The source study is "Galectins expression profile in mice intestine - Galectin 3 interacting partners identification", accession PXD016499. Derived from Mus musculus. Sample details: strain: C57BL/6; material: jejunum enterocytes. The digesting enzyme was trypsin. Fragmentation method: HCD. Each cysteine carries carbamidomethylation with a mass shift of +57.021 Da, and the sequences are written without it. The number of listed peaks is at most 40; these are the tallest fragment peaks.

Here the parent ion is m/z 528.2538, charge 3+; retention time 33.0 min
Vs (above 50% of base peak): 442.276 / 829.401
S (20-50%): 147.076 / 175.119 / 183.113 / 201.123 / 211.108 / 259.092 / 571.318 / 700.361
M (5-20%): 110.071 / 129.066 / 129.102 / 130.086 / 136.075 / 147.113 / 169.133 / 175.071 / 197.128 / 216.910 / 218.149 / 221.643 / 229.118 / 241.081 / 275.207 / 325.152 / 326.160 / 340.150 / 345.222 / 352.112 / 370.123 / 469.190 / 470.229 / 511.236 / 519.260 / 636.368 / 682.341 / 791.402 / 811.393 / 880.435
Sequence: SSPVEYECINEKK
Estimated probability: 0.90
Next best: none
Mods: only the fixed ones
Monoisotopic mass: 1581.7345 Da
Error: +3.2 ppm
Intensity explained: 14%
From protein: Copine-3 (Cpne3, Q8BT60)
Position in protein: 242-254
Order not fixed by the main ion series: P3-E7, C8-E11
Matched peaks:
m/z 129.102: y1-18
m/z 130.086: y1-17
m/z 136.075: Imm-Y
m/z 147.076: a2
m/z 147.113: y1
m/z 175.071: b2
m/z 275.207: y2
m/z 470.229: y11(3+)
m/z 791.402: y6